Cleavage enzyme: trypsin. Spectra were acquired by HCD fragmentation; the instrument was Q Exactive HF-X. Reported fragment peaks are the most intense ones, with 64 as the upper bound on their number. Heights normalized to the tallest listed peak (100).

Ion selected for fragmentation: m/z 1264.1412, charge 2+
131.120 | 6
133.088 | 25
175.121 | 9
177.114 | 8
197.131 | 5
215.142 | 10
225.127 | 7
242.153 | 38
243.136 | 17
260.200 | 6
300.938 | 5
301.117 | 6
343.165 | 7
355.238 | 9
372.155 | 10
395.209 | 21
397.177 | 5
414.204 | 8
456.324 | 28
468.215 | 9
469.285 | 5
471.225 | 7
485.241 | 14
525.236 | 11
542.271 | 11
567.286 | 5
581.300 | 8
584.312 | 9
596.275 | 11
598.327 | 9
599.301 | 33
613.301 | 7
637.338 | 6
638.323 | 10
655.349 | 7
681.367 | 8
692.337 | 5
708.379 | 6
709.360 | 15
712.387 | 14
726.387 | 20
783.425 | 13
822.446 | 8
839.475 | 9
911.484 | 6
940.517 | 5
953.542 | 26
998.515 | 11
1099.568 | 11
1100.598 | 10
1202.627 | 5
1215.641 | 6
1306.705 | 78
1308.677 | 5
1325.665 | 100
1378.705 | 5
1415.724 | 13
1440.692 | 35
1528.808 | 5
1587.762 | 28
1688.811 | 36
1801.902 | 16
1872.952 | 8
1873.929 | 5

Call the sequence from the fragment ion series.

The precursor sits at m/z 1264.1412 with charge 2+, so the neutral mass is 2526.268 Da.

y series, read from the C-terminus, starting from water plus a proton (19.018):
y1 175.121: +156.103 = R
y3 395.209: +220.088 = a gap consistent with G + Y
y5 599.301: +204.092 = a gap consistent with F + G
y6 712.387: +113.086 = L/I
y7 783.425: +71.038 = A
y8 911.484: +128.059 = Q
y9 998.515: +87.031 = S
y10 1099.568: +101.053 = T
y12 1325.665: +226.097 = a gap consistent with E + P
y13 1440.692: +115.027 = D
y14 1587.762: +147.070 = F
y15 1688.811: +101.049 = T
y16 1801.902: +113.091 = L/I
y17 1872.952: +71.050 = A
End of the y ladder to MH+: 654.32 = an unassigned stretch

Series: b; read from: N-terminus; start: a proton (1.007):
b2 242.153: +241.146 = a gap consistent with L/I + Q
b3 355.238: +113.085 = L/I
b4 469.285: +114.047 = N
b5 584.312: +115.027 = D
b6 655.349: +71.037 = A
b7 726.387: +71.038 = A
b8 839.475: +113.088 = L/I
b9 940.517: +101.042 = T
b11 1202.627: +262.110 = a gap consistent with D + F

These steps get as far as <241.146>LNDAALTFD<226.097>TSQAL<204.092><220.088>R, leaving the gaps open. Any L could be I.

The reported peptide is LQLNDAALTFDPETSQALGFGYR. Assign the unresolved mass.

241.146 Da is LQ, whose residues add up to 241.143.
226.097 Da is PE, whose residues add up to 226.095.
204.092 Da is GF, whose residues add up to 204.090.
220.088 Da is GY, whose residues add up to 220.085.
The whole peptide comes to 2526.239 Da, against 2526.268 measured.

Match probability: 99%
Peaks accounted for: 175.12 y1; 395.21 y3; 599.30 y5; 712.39 y6; 783.43 y7; 911.48 y8; 998.52 y9; 1099.57 y10; 1325.67 y12; 1440.69 y13; 1587.76 y14; 1688.81 y15; 1801.90 y16; 1872.95 y17; 242.15 b2; 355.24 b3; 469.29 b4; 584.31 b5; 655.35 b6; 726.39 b7; 839.48 b8; 940.52 b9; 1202.63 b11; 225.13 b2-NH3; 567.29 b5-NH3; 637.34 b6-H2O; 638.32 b6-NH3; 708.38 b7-H2O; 709.36 b7-NH3; 822.45 b8-NH3; 197.13 LT-H2O internal; 215.14 LT internal; 301.12 NDA internal; 343.17 LND internal; 372.16 NDAA internal; 414.20 LNDA internal; 471.23 QLND internal